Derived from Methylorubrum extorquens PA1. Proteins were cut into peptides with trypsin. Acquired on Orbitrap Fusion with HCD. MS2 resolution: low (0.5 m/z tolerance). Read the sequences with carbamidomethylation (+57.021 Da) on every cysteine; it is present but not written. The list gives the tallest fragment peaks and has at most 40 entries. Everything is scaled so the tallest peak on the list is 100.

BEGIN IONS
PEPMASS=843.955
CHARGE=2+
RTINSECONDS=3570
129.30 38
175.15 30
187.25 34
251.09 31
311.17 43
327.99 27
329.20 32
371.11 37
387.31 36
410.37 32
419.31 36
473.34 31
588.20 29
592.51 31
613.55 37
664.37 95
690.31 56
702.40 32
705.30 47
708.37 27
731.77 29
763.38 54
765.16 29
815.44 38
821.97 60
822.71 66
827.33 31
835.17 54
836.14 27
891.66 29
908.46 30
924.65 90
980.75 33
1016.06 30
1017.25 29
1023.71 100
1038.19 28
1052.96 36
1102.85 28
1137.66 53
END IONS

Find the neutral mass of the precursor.
1685.895 Da, calculated as (m/z − 1.00728) × 2.

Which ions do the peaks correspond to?
y1 at 175.15; y3 at 387.31; y5 at 613.55; y8 at 924.65; y9 at 1023.71; y12++ at 705.30; b5 at 664.37; b6 at 763.38; a2 at 251.09; prec-H2O++ at 835.17

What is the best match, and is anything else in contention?
MFRNDVPITPELVR (very high)

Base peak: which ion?
The signal at m/z 1023.71 corresponds to y9, namely the last 9 residues (VPITPELVR), charge 1+.